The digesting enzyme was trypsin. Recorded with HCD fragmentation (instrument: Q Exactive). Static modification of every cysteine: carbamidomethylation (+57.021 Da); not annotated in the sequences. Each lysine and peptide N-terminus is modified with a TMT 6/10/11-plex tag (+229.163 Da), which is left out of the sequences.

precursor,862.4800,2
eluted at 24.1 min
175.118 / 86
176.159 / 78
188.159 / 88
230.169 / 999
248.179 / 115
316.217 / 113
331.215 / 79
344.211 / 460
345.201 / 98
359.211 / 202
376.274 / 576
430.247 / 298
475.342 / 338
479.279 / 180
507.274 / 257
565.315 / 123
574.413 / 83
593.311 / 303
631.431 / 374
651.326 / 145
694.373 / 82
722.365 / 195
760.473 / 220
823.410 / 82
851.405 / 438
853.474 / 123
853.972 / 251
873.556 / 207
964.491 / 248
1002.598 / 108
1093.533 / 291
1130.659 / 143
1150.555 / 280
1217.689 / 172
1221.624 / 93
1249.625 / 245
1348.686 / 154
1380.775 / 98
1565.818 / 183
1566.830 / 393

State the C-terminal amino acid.
That is lysine (K).

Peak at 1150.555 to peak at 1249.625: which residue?
With a residue mass of 99.068, valine (V) matches the gap of 99.070.

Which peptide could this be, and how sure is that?
NYSGAELEGVVK [99%]

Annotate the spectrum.
230.169 -> tag ion | 376.274 -> y1 | 344.211 -> b1 | 851.405 -> b6 | 631.431 -> y4 | 475.342 -> y2 | 1093.533 -> b8 | 1150.555 -> b9 | 507.274 -> b2 | 853.972 -> precursor-NH3^2 | 964.491 -> b7 | 1249.625 -> b10 | 760.473 -> y5 | 873.556 -> y6 | 722.365 -> b5 | 479.279 -> a2 | 1217.689 -> y10 | 1348.686 -> b11 | 651.326 -> b4 | 1130.659 -> y9 | 853.474 -> precursor-H2O^2 | 316.217 -> a1 | 1002.598 -> y7 | 1221.624 -> a10 | 574.413 -> y3 | 694.373 -> a5 | 823.410 -> a6

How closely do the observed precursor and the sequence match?
Referenced to the computed m/z of 862.4852, the error is -6.0 ppm.

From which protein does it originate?
Vesicle-fusing ATPase (NSF, Q9M0Y8), residues 432 to 443 (not unique: other genes encoding it, 2).

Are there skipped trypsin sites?
None were missed.

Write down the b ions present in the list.
b1, b2, b4, b5, b6, b7, b8, b9, b10 and b11.